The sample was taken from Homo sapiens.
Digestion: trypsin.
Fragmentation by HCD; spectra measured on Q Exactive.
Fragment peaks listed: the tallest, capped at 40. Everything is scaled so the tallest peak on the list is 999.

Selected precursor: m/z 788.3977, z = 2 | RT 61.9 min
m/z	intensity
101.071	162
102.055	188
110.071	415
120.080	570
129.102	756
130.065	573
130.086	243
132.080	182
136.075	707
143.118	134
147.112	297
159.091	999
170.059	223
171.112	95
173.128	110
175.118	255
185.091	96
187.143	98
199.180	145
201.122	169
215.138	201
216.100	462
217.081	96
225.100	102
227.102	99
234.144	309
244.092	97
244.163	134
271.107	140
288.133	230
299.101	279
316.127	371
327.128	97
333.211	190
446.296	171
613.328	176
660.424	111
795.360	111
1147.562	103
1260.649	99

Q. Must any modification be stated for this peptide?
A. None to report.

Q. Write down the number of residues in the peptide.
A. It contains 13 residues.

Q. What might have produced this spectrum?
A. WELDENETLIVSK, 0.99

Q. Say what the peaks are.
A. 102.055 = imm. E; 129.102 = y1-H2O; 130.086 = y1-NH3; 147.112 = y1; 159.091 = imm. W; 234.144 = y2; 288.133 = a2; 316.127 = b2; 333.211 = y3; 446.296 = y4; 660.424 = y6; 1147.562 = y10; 1260.649 = y11

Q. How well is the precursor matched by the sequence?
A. Calc. m/z 788.3987, error -1.2 ppm.

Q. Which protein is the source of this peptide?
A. Methylosome protein WDR77 (WDR77, Q9BQA1), residues 106 to 118.